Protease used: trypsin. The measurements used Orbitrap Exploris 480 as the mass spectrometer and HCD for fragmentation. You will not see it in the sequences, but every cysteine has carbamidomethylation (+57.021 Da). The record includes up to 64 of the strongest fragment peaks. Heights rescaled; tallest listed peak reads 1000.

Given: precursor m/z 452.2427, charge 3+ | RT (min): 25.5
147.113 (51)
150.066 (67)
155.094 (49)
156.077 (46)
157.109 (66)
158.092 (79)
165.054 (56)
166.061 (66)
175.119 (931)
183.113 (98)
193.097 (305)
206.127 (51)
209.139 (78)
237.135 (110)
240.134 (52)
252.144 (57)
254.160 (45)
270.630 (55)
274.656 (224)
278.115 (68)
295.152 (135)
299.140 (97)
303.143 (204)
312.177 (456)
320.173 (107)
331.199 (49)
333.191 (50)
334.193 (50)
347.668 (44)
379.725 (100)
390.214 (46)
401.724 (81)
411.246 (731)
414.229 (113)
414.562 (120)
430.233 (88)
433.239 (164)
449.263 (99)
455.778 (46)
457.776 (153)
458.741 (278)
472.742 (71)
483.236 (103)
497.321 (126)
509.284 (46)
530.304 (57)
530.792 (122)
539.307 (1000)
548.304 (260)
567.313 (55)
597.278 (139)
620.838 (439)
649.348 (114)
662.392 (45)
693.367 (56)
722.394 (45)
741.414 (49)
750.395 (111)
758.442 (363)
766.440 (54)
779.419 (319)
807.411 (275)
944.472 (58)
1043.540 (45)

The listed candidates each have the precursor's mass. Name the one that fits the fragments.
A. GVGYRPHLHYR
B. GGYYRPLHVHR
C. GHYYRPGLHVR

B.

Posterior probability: 99%
Ions assigned: y8^2 at 539.307; y1 at 175.119; y3 at 411.246; y2 at 312.177; y9^2 at 620.838; y6 at 758.442; a7 at 779.419; b7 at 807.411; y4 at 548.304; y4^2 at 274.656; y7^2 at 457.776; b5 at 597.278; y2-NH3 at 295.152; y8-NH3^2 at 530.792; y9^3 isotope at 414.562; y10^2 at 649.348; y9^3 at 414.229; internal-HV at 237.135; internal-YR at 320.173; internal-YYR at 483.236; y6^2 at 379.725; y7-NH3^2 at 449.263; b5^2 at 299.140; y1-NH3 at 158.092; internal-HV-CO at 209.139; b8^2 at 472.742; b3 at 278.115; y1-H2O at 157.109; b8 at 944.472; y3^2 at 206.127; y5^2 at 331.199; y6-NH3 at 741.414; b9 at 1043.540; internal-RP at 254.160; b6^2 at 347.668